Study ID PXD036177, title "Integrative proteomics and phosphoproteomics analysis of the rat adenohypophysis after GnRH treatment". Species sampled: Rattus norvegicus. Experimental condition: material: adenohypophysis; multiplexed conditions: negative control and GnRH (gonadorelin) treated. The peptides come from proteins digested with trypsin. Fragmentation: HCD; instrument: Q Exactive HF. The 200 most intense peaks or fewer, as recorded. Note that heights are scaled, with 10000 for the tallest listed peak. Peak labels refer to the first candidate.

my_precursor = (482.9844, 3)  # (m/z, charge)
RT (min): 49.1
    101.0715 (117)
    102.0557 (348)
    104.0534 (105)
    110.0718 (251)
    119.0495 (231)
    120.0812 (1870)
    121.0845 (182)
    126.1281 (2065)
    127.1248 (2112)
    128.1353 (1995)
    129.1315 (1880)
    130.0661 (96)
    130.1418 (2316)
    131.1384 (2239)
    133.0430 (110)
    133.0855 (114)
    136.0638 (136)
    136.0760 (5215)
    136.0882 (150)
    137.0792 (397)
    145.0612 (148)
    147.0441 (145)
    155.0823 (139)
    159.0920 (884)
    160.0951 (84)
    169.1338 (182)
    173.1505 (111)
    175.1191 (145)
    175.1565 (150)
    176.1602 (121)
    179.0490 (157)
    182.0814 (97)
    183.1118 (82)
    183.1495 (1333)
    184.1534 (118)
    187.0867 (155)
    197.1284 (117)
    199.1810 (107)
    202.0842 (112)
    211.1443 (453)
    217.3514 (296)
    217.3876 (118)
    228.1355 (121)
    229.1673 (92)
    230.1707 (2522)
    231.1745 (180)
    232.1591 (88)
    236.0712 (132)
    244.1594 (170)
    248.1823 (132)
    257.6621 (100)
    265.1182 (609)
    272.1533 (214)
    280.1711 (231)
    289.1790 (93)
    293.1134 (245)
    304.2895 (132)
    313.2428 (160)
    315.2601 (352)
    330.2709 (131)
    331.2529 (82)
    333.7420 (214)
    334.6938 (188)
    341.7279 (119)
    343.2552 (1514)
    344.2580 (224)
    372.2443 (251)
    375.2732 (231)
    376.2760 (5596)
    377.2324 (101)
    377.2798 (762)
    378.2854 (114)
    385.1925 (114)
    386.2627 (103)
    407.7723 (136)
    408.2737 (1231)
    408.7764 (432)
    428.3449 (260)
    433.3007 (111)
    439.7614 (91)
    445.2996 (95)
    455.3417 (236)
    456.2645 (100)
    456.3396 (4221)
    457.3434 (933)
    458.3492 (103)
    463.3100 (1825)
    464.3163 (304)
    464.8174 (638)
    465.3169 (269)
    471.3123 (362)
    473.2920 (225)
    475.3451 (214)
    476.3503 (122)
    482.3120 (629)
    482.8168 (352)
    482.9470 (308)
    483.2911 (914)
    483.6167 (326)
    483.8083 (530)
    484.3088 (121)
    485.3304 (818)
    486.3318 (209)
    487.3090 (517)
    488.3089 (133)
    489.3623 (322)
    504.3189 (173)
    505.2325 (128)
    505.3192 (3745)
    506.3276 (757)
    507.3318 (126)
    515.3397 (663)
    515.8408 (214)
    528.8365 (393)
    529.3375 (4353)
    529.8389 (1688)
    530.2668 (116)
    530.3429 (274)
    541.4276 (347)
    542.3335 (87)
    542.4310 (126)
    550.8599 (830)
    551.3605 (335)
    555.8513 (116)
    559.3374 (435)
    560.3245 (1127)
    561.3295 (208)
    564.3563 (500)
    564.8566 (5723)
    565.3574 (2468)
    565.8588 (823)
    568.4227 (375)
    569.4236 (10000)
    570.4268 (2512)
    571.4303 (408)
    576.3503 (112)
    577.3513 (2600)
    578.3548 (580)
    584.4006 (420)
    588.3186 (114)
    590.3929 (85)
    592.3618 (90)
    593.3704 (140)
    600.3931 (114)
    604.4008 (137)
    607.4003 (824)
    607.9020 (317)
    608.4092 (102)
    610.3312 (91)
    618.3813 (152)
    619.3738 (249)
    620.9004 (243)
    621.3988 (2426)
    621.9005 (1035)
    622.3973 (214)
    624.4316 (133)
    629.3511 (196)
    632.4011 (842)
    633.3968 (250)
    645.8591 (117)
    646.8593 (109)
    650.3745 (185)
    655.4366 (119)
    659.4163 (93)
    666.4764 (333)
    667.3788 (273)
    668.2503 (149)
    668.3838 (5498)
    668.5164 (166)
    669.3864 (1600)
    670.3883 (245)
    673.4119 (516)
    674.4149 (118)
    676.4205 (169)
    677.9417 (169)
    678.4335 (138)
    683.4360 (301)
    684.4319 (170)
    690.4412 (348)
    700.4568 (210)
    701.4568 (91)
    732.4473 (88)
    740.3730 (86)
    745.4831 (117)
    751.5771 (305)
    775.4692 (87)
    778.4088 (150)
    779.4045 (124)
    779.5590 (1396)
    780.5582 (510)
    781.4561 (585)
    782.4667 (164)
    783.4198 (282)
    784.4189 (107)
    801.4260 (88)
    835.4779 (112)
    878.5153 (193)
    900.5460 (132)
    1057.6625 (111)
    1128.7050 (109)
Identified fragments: 376.2760 = y1+ +K(tmt) | 505.3192 = y2+ +E | 668.3838 = y3+ +Y | 334.6938 = y3++ | 878.5153 = y5+ +PI | 439.7614 = y5++ | 343.2552 = b1+ +(tmt)-L | 456.3396 = b2+ +I | 569.4236 = b3+ +I | 666.4764 = b4+ +P | 779.5590 = b5+ +I | 487.3090 = y2-H2O+ | 244.1594 = y2-H2O++ | 650.3745 = y3-H2O+ | 315.2601 = a1+ | 428.3449 = a2+ | 541.4276 = a3+ | 183.1495 = int(IP-CO) | 211.1443 = int(IP) | 265.1182 = int(YE-CO) | 293.1134 = int(YE) | 102.0557 = imm E | 136.0760 = imm Y | 230.1707 = intact tag | 126.1281 = tag reporter | 127.1248 = tag reporter | 128.1353 = tag reporter | 129.1315 = tag reporter | 130.1418 = tag reporter | 131.1384 = tag reporter | 137.0792 = imm Y iso1 | 184.1534 = int(IP-CO) iso1 | 231.1745 = intact tag iso1 | 344.2580 = b1+ iso1 | 377.2798 = y1+ iso1 | 378.2854 = y1+ iso2 | 457.3434 = b2+ iso1 | 458.3492 = b2+ iso2 | 488.3089 = y2-H2O+ iso1 | 506.3276 = y2+ iso1 | 507.3318 = y2+ iso2 | 542.4310 = a3+ iso1 | 570.4268 = b3+ iso1 | 571.4303 = b3+ iso2 | 669.3864 = y3+ iso1 | 670.3883 = y3+ iso2 | 780.5582 = b5+ iso1
Ranking:
1. (tmt)-LIIPIYEK(tmt), 99%
Elemental formula: C65[13C]8H121N11[15N]2O16
Calculated monoisotopic mass: 1445.9263 Da
Precursor error: +3.5 ppm
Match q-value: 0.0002
Order taken from the database: none